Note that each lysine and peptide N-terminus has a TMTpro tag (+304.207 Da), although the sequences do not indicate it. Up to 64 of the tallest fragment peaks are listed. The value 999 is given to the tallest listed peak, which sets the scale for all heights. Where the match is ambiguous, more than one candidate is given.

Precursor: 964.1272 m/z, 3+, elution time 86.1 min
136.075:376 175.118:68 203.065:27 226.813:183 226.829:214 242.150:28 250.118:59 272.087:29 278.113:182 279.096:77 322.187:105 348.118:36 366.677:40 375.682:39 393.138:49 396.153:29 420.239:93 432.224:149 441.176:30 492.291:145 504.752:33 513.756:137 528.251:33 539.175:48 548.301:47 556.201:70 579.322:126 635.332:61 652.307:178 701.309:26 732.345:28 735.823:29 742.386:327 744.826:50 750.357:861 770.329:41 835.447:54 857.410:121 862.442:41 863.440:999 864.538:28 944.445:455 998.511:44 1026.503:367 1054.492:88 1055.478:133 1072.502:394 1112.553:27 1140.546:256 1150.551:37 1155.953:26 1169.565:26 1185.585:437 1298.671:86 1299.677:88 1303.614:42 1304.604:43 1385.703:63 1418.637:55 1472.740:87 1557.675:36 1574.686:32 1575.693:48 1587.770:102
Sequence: DQSDIYNYDSSLLQSDYSGLFR
Match probability: 99%
Formula: C121[13C]7H189N29[15N]2O45
Monoisotopic mass: 2889.3629 Da
Precursor mass error: -1.1 ppm
Share of listed intensity explained: 81%
Identified fragments: imm. Y = 136.075, y_1 = 175.118, internal SD = 203.065, internal LQ = 242.150, internal YN-CO = 250.118, internal YN = 278.113, internal YD = 279.096, y_2 = 322.187, internal NYD = 393.138, b_1 = 420.239, internal YNY = 441.176, y_4 = 492.291, b_2 = 548.301, internal YNYD = 556.201, y_5 = 579.322, b_3 = 635.332, b_4-H2O = 732.345, y_6 = 742.386, b_4 = 750.357, a_5 = 835.447, y_7 = 857.410, b_5 = 863.440, y_8 = 944.445, a_6 = 998.511, b_6 = 1026.503, y_9-H2O = 1054.492, y_9-NH3 = 1055.478, y_9 = 1072.502, a_7 = 1112.553, b_7 = 1140.546, y_10 = 1185.585, y_11 = 1298.671, y_11 13C = 1299.677, b_8 = 1303.614, y_12 = 1385.703, b_9 = 1418.637, y_13 = 1472.740, b_11-H2O = 1574.686, b_11-H2O 13C = 1575.693, y_14 = 1587.770

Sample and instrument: The proteins were cleaved with trypsin. The instrument used was Orbitrap Fusion Lumos.